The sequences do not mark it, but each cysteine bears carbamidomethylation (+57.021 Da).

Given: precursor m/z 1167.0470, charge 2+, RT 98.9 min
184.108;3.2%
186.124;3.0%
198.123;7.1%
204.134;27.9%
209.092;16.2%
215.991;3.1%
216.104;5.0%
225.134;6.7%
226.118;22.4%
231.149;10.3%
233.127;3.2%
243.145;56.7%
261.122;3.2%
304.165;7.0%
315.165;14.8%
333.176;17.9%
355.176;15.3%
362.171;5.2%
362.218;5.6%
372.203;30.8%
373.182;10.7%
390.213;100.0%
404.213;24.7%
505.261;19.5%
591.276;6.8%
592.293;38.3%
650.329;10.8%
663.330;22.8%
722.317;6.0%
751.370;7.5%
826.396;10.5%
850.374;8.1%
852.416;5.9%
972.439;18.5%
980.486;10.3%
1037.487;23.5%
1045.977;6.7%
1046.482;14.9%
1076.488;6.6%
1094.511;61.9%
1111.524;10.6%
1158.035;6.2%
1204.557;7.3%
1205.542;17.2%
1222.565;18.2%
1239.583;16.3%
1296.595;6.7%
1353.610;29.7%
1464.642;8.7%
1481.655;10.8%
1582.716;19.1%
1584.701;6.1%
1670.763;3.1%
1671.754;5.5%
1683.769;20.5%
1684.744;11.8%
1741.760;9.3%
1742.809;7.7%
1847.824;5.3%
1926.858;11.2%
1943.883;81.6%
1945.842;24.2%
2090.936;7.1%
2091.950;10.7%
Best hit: NKFPYTTQMQGPNYASTAEGK
Posterior probability: 99%
Calculated mass: 2332.0794 Da | Bonds covered: 16 of 20 | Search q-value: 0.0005
Identified fragments: [(204.134, "y(2)"), (333.176, "y(3)"), (404.213, "y(4)"), (505.261, "y(5)"), (592.293, "y(6)"), (663.330, "y(7)"), (826.396, "y(8)"), (1037.487, "y(10)"), (1094.511, "y(11)"), (1222.565, "y(12)"), (1353.610, "y(13)"), (1481.655, "y(14)"), (1582.716, "y(15)"), (1683.769, "y(16)"), (1943.883, "y(18)"), (972.439, "y(18)^2+"), (2090.936, "y(19)"), (1045.977, "y(19)^2+"), (243.145, "b(2)"), (390.213, "b(3)"), (650.329, "b(5)"), (751.370, "b(6)"), (852.416, "b(7)"), (980.486, "b(8)"), (1111.524, "b(9)"), (1239.583, "b(10)"), (1296.595, "b(11)"), (1670.763, "b(14)"), (186.124, "y(2)-H2O"), (315.165, "y(3)-H2O"), (1204.557, "y(12)-H2O"), (1205.542, "y(12)-NH3"), (1464.642, "y(14)-NH3"), (1926.858, "y(18)-NH3"), (225.134, "b(2)-H2O"), (226.118, "b(2)-NH3"), (372.203, "b(3)-H2O"), (362.218, "a(3)"), (1158.035, "precursor-H2O^2+"), (233.127, "internal-PY-CO"), (261.122, "internal-PY"), (362.171, "internal-PYT"), (591.276, "internal-PYTTQ"), (722.317, "internal-PYTTQM"), (1046.482, "y(19)^2+ isotope"), (1671.754, "b(14) isotope"), (2091.950, "y(19) isotope")]

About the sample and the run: Material from Phormidium sp. OSCR was analysed. Conditions of this sample: material: cell pellet; treatment: 13C-bicarbonate (2% 13C); setting: stirred photobioreactor, 16:8 h light:dark. The digest was prepared with trypsin. The fragmentation method was HCD, and the measurements were made on Q Exactive.